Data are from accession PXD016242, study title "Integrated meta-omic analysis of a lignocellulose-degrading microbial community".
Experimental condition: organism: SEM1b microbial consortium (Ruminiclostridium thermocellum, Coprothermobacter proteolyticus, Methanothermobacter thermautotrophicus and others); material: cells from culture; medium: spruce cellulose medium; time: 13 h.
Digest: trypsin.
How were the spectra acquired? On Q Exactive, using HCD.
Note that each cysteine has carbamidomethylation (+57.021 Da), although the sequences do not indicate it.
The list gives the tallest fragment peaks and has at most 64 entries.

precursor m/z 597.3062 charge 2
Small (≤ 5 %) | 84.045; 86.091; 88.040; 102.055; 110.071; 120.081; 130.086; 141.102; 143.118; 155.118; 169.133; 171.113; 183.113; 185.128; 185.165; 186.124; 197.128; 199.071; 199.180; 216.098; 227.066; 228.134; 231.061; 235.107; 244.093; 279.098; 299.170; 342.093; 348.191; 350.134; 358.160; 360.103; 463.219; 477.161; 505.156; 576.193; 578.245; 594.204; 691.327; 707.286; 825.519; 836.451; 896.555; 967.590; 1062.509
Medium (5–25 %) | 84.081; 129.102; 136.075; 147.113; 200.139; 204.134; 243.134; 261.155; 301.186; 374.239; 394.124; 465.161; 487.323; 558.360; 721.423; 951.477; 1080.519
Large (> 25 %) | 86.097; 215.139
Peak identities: 147.113 y1 +K, 204.134 y2 +G, 261.155 y3 +G, 374.239 y4 +L, 487.323 y5 +I, 558.360 y6 +A, 721.423 y7 +Y, 836.451 y8 +D, 951.477 y9 +D, 1080.519 y10 +E, 243.134 b2 +IE, 358.160 b3 +D, 707.286 b6 +DYA, 129.102 y1-H2O, 130.086 y1-NH3, 186.124 y2-H2O, 1062.509 y10-H2O, 215.139 a2, 143.118 int LG-CO, 171.113 int LG, 185.128 int AI, 228.134 int LGG, 231.061 int DD, 235.107 int YA, 279.098 int DY, 342.093 int EDD-H2O, 348.191 int YAI, 350.134 int DYA, 360.103 int EDD, 394.124 int DDY, 463.219 int DYAI, 465.161 int DDYA, 84.045 immonium E-H2O, 84.081 immonium K-NH3, 86.097 immonium L/I, 88.040 immonium D, 102.055 immonium E, 136.075 immonium Y
Possible identities:
1) IEDDYAILGGK [0.99]
PTMs: none
Elemental formula: C53H84N12O19
Monoisotopic mass: 1192.5976 Da
Explained intensity: 84%
Bond coverage: 10 of 10
From protein: Proline dipeptidase (COPRO5265_0773, B5Y8M3)
Location: 322-332
Organism: Coprothermobacter proteolyticus
Neutral mass: 1192.598 Da
Residues whose order the peaks leave open: none